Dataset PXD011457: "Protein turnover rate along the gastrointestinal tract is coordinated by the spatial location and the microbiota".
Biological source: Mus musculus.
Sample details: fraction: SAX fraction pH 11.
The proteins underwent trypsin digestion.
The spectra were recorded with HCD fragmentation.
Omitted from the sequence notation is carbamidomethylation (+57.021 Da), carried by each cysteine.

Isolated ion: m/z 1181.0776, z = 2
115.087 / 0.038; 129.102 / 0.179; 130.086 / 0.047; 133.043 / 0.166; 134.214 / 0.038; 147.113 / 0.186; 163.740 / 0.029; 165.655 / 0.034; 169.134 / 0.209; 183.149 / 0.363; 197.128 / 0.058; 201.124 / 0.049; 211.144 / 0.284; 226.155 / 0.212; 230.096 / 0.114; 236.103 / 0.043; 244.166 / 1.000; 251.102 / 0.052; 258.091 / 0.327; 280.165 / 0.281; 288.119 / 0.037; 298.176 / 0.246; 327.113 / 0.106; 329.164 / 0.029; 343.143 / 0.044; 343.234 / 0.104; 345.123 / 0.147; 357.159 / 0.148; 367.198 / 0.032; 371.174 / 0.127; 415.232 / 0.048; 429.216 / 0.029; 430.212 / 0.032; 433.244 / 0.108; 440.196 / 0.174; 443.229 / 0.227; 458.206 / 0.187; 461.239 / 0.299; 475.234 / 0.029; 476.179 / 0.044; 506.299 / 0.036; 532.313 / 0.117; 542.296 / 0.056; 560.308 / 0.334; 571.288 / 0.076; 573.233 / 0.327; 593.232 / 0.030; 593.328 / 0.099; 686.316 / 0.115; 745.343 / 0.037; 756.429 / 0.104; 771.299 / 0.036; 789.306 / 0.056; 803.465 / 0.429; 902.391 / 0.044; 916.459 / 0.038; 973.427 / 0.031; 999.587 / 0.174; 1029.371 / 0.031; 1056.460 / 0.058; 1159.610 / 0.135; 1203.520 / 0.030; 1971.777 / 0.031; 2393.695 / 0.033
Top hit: LPCSLDSEATQCPVPLSYVPK - secure, 99%
Mods: only the fixed ones; Chemical formula: C103H165N25O34S2; Theoretical neutral mass: 2360.1392 Da; Intensity explained: 84%; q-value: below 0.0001; Neutral mass: 2360.141 Da
Identified fragments:
y1-H2O: 129.102
y1-NH3: 130.086
immonium C(cam): 133.043
y1: 147.113
int(PV-CO): 169.134
a2: 183.149
int(PV): 197.128
int(SL): 201.124
b2: 211.144
y2-H2O: 226.155
int(PC-CO): 230.096
y2: 244.166
int(SY): 251.102
int(PC): 258.091
int(PLS-H2O): 280.165
int(SEA): 288.119
int(PLS): 298.176
int(PCS-H2O): 327.113
y3: 343.234
int(PCS): 345.123
int(CPV): 357.159
b3: 371.174
a4: 430.212
b4-H2O: 440.196
b4: 458.206
int(PLSY): 461.239
int(CSLD): 476.179
y4: 506.299
int(PLSYV): 560.308
b5: 571.288
int(PCSLD): 573.233
y5: 593.328
b6: 686.316
y7: 803.465
b8: 902.391
b9: 973.427
y9: 999.587
b10-H2O: 1056.460
y10: 1159.610